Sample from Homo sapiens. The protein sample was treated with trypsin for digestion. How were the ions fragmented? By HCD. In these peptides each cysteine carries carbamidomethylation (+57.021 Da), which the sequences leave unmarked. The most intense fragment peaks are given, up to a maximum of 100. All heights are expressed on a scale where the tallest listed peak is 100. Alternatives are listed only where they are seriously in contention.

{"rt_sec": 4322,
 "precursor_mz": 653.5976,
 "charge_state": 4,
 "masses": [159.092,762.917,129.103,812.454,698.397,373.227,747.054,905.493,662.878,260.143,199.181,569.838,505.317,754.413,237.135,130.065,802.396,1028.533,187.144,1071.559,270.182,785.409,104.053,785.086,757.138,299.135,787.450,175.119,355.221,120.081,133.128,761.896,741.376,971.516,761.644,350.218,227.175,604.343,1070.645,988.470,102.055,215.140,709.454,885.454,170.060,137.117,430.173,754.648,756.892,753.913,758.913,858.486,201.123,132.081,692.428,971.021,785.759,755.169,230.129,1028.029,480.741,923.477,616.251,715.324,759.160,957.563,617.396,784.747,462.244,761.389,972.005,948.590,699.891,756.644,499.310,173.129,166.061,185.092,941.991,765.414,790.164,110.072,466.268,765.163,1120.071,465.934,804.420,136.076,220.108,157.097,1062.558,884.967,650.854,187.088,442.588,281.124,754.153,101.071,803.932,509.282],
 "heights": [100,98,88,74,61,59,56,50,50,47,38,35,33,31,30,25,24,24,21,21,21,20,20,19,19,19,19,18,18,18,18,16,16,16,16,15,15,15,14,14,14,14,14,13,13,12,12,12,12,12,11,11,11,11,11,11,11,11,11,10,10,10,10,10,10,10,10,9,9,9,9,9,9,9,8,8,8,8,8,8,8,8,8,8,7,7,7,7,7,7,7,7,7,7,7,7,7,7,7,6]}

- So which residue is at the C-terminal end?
  Residue: arginine (R).

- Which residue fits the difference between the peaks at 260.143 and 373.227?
  For a gap of 113.084, the match is leucine or isoleucine (L/I), with residue mass 113.084.

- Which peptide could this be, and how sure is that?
  MKIPSNMWVEAWETAKPIPARR
Confidence: 0.99

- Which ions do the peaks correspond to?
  {"immonium E": 102.055, "immonium M": 104.053, "internal PS-CO": 157.097, "immonium W": 159.092, "y1": 175.119, "internal PS": 185.092, "b2": 260.143, "internal PSN-H2O": 281.124, "internal PSN": 299.135, "b3": 373.227, "internal PSNM": 430.173, "y12^3": 465.934, "y12^3 M+1": 466.268, "y4": 499.310, "y9^2": 505.317, "y10^2": 569.838, "internal PSNMW": 616.251, "y11^2": 662.878, "y12^2": 698.397, "y6": 709.454, "internal PSNMWV": 715.324, "y19^3": 747.054, "y13-H2O^2": 753.913, "y13^2": 762.917, "y20^3": 784.747, "y20^3 M+1": 785.086, "b7": 802.396, "y14-NH3^2": 803.932, "y14^2": 812.454, "y15^2": 905.493, "y16^2": 971.021, "y16^2 M+1": 971.516, "b8": 988.470, "y17^2": 1028.029, "y17^2 M+1": 1028.533, "y18^2": 1071.559, "y19^2": 1120.071}

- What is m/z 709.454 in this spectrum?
  For m/z 709.454, the assignment is y6: the last 6 residues (PIPARR), charge 1+.

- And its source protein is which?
  Rab3 GTPase-activating protein catalytic subunit (RAB3GAP1, Q15042), residues 729 to 750.

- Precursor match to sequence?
  Error +1.9 ppm vs. calculated m/z 653.5964.

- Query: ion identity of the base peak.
  m/z 159.092, ion immonium W, the immonium ion of tryptophan.